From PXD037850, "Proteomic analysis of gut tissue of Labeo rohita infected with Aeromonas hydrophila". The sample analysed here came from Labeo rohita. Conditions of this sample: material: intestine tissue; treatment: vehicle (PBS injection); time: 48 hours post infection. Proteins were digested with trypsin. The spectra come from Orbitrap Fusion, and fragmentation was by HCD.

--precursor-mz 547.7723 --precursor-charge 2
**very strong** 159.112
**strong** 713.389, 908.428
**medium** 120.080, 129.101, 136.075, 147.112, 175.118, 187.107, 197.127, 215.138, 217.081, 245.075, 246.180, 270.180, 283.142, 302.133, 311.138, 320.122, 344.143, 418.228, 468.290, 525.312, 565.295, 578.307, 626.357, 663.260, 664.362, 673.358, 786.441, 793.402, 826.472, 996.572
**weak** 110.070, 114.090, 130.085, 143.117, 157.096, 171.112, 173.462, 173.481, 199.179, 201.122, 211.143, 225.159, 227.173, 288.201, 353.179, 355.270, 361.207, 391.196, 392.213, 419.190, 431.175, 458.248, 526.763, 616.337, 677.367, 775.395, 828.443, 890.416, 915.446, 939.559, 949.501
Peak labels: 147.112 is y1; 246.180 is y2; 361.207 is y3; 418.228 is y4; 565.295 is y5; 664.362 is y6; 793.402 is y7; 908.428 is y8; 187.107 is b2; 302.133 is b3; 431.175 is b4; 129.101 is y1-H2O; 130.085 is y1-NH3; 775.395 is y7-H2O; 890.416 is y8-H2O; 159.112 is a2; 217.081 is internal DE-CO; 245.075 is internal DE; 320.122 is internal FGD; 344.143 is internal VDE; 419.190 is internal VFGD; 120.080 is imm(F)
Best hit: SVDEVFGDVK (confident)
Mods: none
Calculated monoisotopic mass: 1093.5292 Da
Mass error: +0.8 ppm
Share of listed intensity explained: 52%
Species: Labeo rohita
Precursor neutral mass: 1093.530 Da
Order not shown by the fragments: S1-V2
Probably mixed in: VGLLSTGPPVR, charge 2, m/z 548.33; its peaks: 157.096 is b2; 175.118 is y1; 270.180 is b3; 468.290 is y4; 525.312 is y5; 626.357 is y6; 713.389 is y7; 826.472 is y8; 939.559 is y9; 996.572 is y10